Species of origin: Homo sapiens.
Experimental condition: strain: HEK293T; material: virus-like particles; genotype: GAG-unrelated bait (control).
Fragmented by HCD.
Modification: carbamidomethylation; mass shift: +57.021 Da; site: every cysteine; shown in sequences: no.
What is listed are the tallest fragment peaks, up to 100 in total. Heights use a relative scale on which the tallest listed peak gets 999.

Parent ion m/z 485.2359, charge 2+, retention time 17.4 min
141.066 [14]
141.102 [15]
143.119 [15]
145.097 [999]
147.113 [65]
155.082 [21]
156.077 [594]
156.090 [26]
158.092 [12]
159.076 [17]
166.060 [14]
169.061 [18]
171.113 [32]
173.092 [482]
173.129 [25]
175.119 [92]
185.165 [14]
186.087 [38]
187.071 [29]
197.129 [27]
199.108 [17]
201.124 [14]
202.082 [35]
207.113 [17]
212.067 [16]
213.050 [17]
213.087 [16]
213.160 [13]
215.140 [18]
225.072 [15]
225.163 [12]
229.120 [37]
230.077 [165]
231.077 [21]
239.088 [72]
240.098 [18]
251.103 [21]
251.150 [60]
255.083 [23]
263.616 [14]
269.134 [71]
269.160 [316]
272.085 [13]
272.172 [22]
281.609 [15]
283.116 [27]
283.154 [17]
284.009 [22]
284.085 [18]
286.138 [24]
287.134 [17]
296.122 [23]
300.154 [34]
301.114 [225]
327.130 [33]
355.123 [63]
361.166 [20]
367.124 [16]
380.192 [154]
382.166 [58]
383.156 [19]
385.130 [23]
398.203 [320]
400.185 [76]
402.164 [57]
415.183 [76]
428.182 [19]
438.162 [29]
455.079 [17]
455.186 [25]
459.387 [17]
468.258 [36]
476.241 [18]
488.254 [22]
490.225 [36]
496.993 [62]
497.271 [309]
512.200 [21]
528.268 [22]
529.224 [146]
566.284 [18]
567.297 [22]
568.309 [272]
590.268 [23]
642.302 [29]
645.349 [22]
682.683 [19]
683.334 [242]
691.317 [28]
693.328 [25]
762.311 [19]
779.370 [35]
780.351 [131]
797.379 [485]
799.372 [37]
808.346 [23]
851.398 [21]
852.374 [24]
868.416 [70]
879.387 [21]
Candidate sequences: {"TANDAVELH": "99%"}
Mods: none
Formula: C40H64N12O16
Calculated mass: 968.4563 Da
Species: Homo sapiens
Observed mass: 968.457 Da
Residues whose order the peaks leave open: none
Labelled peaks: 145.097 is a2+ | 156.077 is y1+ | 797.379 is y7+ | 173.092 is b2+ | 398.203 is y3+ | 269.160 is y2+ | 497.271 is y4+ | 568.309 is y5+ | 683.334 is y6+ | 301.114 is int AND | 230.077 is int ND | 380.192 is y3-H2O+ | 780.351 is y7-NH3+ | 400.185 is int NDAV | 415.183 is int DAVE | 868.416 is y8+ | 251.150 is y2-H2O+ | 402.164 is b4+ | 186.087 is int AN | 229.120 is int VE | 779.370 is y7-H2O+ | 202.082 is int ND-CO | 300.154 is int AVE | 171.113 is int AV | 187.071 is int DA | 455.186 is b5-H2O+ | 286.138 is int DAV | 155.082 is b2-H2O+ | 287.134 is b3+ | 159.076 is int DA-CO | 143.119 is int AV-CO | 201.124 is int VE-CO | 158.092 is int AN-CO